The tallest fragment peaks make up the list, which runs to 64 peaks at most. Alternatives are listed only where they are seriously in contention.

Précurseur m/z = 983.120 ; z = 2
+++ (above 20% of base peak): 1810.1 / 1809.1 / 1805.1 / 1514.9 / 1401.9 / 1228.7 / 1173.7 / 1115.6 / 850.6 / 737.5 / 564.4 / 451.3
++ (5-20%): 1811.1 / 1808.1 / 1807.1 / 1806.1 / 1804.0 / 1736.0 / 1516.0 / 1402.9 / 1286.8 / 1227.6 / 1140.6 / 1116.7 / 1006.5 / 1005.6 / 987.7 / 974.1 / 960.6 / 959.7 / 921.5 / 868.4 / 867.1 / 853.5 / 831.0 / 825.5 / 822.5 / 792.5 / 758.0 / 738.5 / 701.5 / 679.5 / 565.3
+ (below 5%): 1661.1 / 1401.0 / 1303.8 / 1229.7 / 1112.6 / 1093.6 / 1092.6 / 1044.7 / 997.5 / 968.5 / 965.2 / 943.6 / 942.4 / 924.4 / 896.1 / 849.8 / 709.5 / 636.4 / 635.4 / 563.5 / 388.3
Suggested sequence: [+304.2071]-K[+304.2071]IHGEIDIK[+304.2071]
Confidence: 99%
PTMs: a TMTpro tag on the N-terminus, a TMTpro tag on K1 and a TMTpro tag on K9; Molecular formula: C71[13C]21H156N16[15N]6O23; Monoisotopic mass: 1964.2240 Da; Matched intensity: 64%; Bond coverage: 8 of 8; Protein: Synapsin-1 (Syn1, P09951); Residues: 134-142; Protein's organism: Rattus norvegicus; Neutral mass: 1964.225 Da
Assignments: 451.3 is y1 | 564.4 is y2 | 679.5 is y3 | 792.5 is y4 | 921.5 is y5 | 1115.6 is y7 | 1228.7 is y8 | 737.5 is b1 | 850.6 is b2 | 987.7 is b3 | 1044.7 is b4 | 1173.7 is b5 | 1286.8 is b6 | 1401.9 is b7 | 701.5 is b7^2+ | 1514.9 is b8 | 758.0 is b8^2+ | 709.5 is a1 | 822.5 is a2 | 959.7 is a3 | 974.1 is precursor-18^2+ | 565.3 is y2 iso1 | 738.5 is b1 iso1 | 1116.7 is y7 iso1 | 1229.7 is y8 iso1 | 1402.9 is b7 iso1 | 1516.0 is b8 iso1

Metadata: The sample comes from Rattus norvegicus. The sample: strain: Sprague Dawley; material: supraoptic nucleus (neuronal cell bodies); group: treatments mixed within TMT plex: control and 48 h water deprivation; fraction: 13. Digestion enzyme: trypsin. Acquisition details: instrument Orbitrap Fusion Lumos, fragmentation CID. Fragments were measured at unit resolution, so match them within 0.5 m/z.